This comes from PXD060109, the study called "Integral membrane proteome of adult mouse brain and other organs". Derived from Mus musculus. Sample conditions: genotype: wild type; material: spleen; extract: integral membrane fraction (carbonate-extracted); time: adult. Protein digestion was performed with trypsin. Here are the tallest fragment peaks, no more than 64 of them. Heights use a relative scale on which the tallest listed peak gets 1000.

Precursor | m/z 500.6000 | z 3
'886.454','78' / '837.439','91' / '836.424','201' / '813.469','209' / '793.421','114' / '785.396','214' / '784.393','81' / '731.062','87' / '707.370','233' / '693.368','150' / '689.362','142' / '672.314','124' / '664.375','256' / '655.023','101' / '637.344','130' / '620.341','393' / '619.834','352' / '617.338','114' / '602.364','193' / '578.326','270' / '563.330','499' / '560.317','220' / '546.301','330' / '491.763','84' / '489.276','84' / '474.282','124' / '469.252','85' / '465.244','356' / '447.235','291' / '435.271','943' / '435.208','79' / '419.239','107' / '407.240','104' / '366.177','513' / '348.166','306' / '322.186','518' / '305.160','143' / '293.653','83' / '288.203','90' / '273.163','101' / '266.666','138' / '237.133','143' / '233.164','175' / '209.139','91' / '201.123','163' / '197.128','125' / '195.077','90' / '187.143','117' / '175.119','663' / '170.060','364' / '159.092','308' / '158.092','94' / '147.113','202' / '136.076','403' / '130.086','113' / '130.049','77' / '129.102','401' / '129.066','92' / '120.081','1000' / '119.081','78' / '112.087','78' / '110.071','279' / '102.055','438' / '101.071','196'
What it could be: {"EVHVIEETQLFR": 0.99}
Molecular formula: C67H106N18O21; Monoisotopic mass: 1498.7780 Da; Precursor error: +0.1 ppm; Backbone bonds with an ion: 9 of 11; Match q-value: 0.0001; Protein match: Semaphorin-4D (Sema4d, O09126); Taxon: Mus musculus
Annotated peaks:
101.071 immonium Q
102.055 a1
110.071 immonium H
112.087 immonium R-NH3
120.081 immonium F
158.092 y1-NH3
175.119 y1
201.123 a2
209.139 int. VH-CO
237.133 int. VH
305.160 y2-NH3
322.186 y2
348.166 b3-H2O
366.177 b3
435.271 y3
447.235 b4-H2O
465.244 b4
546.301 y4-NH3
560.317 b5-H2O
563.330 y4
578.326 b5
664.375 y5
689.362 b6-H2O
707.370 b6
793.421 y6
836.424 b7